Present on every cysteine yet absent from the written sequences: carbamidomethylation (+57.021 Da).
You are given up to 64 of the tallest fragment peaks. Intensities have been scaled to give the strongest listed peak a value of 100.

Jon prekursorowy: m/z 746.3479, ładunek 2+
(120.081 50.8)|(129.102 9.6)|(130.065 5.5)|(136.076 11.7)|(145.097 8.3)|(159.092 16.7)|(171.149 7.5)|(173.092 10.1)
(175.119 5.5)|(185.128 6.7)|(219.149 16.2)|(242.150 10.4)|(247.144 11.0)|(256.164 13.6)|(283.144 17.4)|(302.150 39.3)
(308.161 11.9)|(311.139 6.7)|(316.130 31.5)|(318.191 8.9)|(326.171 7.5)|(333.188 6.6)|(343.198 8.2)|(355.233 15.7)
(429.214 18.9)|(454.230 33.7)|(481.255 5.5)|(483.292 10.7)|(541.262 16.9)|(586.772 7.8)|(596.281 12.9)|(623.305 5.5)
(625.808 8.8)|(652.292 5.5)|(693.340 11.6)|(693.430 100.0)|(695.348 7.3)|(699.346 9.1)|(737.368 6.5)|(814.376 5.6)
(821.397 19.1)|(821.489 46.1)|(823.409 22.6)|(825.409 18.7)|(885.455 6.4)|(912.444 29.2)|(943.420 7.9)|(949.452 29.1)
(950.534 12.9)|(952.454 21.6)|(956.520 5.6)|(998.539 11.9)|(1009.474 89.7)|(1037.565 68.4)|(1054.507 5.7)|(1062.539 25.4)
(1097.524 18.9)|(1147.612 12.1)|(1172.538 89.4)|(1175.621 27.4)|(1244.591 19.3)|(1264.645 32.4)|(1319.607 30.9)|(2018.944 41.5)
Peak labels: 318.19 y2 +YK[+8.0142], 481.26 y3 +Y, 596.28 y4 +D, 695.35 y5 +V, 823.41 y6 +Q, 952.45 y7 +E, 1009.47 y8 +G, 1172.54 y9 +Y, 586.77 y9(2+), 1319.61 y10 +F, 173.09 b2 +AT, 302.15 b3-18, 145.10 a2, 120.08 Imm-F, 136.08 Imm-Y
Assignment: ATFYGEQVDYYK[+8.0142] (almost certain, 99%)
PTMs: a heavy SILAC label on K12; Explained intensity: 32%; Cleavages seen: 9 of 11; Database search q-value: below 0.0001; Neutral mass: 1490.681 Da; Order not shown by the fragments: A1-T2, Y11-K12

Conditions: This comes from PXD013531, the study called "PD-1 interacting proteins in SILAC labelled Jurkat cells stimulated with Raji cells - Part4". The sample material stems from Homo sapiens. Sample details: strain: Jurkat T cells with heavy-labelled Raji B cells; material: PD-1-OST affinity-purified complexes from cell lysate; extract: Strep-Tactin affinity purification. Proteolysis: trypsin. Which instrument? Orbitrap Fusion Lumos. Peaks come from MaxQuant's processed lists, in which most multiply charged fragments are given as 1+.